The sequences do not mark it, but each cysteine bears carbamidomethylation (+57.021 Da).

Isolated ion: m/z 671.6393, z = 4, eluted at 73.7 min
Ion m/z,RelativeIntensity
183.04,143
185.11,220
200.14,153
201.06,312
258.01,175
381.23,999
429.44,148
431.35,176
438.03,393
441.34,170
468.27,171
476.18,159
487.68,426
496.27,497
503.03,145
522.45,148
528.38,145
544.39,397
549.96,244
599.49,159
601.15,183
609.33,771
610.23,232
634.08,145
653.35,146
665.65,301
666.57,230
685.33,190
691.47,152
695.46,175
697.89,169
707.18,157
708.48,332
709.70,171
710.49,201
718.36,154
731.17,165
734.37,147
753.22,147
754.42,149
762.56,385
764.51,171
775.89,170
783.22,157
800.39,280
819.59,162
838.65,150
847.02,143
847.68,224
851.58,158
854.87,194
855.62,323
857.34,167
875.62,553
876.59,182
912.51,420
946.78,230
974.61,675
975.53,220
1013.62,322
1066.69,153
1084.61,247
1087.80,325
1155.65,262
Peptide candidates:
1) GVLR(+10.01)PGTALVLLEAQAATGFVIDPVR(+10.01) (99%)
Mods: a heavy SILAC label on R4 and a heavy SILAC label on R26; Formula: C109[13C]12H203N25[15N]8O34; Monoisotopic mass: 2682.5336 Da; Matched intensity: 55%; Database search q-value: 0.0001; Source protein: Epiplakin (EPPK1, P58107); Taxon: Homo sapiens
Fragment annotation:
185.11 → y1
381.23 → y3
487.68 → b10(2+)
496.27 → y4
544.39 → b11(2+)
601.15 → b12(2+)
609.33 → y5
610.23 → y5 iso1
665.65 → b13(2+)
691.47 → b7
708.48 → y6
762.56 → b8
800.39 → b16(2+)
855.62 → y16(2+) or y7
875.62 → b9
876.59 → b9 iso1
912.51 → y8
974.61 → b10
975.53 → b10 iso1
1013.62 → y9
1084.61 → y10
1087.80 → b11
1155.65 → y11

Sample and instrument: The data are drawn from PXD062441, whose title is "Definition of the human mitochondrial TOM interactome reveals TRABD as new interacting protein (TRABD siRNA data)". Sample from Homo sapiens. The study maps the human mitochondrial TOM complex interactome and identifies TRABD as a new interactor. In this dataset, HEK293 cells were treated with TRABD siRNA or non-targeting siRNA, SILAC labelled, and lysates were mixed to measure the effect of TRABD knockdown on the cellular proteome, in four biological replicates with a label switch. Sample conditions: strain: HEK293 Flp-In T-REx; material: whole cell lysate; medium: SILAC DMEM high glucose with 10% dialyzed FBS; time: 72 h after siRNA transfection; silac mix: TRABD siRNA versus non-targeting siRNA. Proteins were digested with trypsin. Data were collected with HCD fragmentation on Orbitrap Ascend. The fragment scans are low resolution (about ±0.5 m/z).